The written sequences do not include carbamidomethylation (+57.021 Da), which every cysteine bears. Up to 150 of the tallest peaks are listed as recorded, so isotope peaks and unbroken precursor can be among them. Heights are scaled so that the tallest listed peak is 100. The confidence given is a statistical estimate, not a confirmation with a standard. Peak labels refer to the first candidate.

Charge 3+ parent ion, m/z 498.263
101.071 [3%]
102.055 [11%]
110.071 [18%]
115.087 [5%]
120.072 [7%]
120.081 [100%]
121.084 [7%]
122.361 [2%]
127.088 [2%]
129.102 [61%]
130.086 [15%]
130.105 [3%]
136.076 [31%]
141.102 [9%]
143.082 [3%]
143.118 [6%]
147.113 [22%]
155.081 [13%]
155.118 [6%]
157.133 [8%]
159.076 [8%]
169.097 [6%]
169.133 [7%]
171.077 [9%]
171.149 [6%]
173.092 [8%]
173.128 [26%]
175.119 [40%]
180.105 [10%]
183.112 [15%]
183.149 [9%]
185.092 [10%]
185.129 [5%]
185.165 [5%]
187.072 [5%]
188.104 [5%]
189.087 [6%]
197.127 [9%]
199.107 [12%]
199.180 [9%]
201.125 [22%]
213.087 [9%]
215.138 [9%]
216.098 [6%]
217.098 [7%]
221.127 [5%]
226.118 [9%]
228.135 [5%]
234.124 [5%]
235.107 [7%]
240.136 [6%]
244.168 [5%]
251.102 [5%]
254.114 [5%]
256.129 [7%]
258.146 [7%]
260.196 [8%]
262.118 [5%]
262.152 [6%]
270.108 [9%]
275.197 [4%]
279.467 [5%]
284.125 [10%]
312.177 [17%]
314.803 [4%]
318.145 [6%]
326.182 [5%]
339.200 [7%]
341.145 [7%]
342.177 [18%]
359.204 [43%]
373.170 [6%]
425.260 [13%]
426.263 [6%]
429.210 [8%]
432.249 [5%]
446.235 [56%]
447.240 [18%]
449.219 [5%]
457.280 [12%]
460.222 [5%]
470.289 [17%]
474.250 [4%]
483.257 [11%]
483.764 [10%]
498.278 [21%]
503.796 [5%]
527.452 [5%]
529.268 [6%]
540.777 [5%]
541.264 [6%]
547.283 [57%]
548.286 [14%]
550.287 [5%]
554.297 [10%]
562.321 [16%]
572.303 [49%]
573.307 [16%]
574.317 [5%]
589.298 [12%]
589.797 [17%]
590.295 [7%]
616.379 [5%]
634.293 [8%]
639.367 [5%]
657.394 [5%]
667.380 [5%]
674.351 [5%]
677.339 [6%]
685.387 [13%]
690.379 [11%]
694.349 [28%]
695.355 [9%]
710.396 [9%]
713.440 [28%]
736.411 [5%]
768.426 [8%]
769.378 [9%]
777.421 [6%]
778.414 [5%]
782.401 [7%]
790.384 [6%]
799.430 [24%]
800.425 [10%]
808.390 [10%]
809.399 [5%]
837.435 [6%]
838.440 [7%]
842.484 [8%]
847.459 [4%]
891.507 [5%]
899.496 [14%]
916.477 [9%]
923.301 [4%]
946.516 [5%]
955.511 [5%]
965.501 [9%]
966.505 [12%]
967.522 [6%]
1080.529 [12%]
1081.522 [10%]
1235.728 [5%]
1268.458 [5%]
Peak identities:
175.119 → y1 +R
262.152 → y2 +S
359.204 → y3 +P
180.105 → y3^2
446.235 → y4 +S
547.283 → y5 +T
694.349 → y6 +F
808.390 → y7 +N
457.280 → b5
572.303 → b6 +D
685.387 → b7 +L
799.430 → b8 +N
342.177 → y3-NH3
429.210 → y4-NH3
529.268 → y5-H2O
790.384 → y7-H2O
183.112 → b2-NH3
240.136 → b3-NH3
120.081 → b3-H2O^2
326.182 → b4-H2O
554.297 → b6-H2O
667.380 → b7-H2O
782.401 → b8-NH3
657.394 → a7
216.098 → internal-AGS
258.146 → internal-GSL
373.170 → internal-GSLD
447.240 → y4 isotope
548.286 → y5 isotope
573.307 → b6 isotope
695.355 → y6 isotope
809.399 → y7 isotope
Top candidate: KAGSLDLNFTSPSR, probability 0.99
Chemical formula: C64H105N19O22; Calculated monoisotopic mass: 1491.7682 Da; Cleavages seen: 9 of 13; Neutral mass: 1491.767 Da; Order taken from the database: K1-L5

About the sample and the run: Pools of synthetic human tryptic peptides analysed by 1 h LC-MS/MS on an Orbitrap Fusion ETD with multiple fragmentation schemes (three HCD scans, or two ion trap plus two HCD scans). Fragmentation was carried out by HCD. Source: synthetic peptides.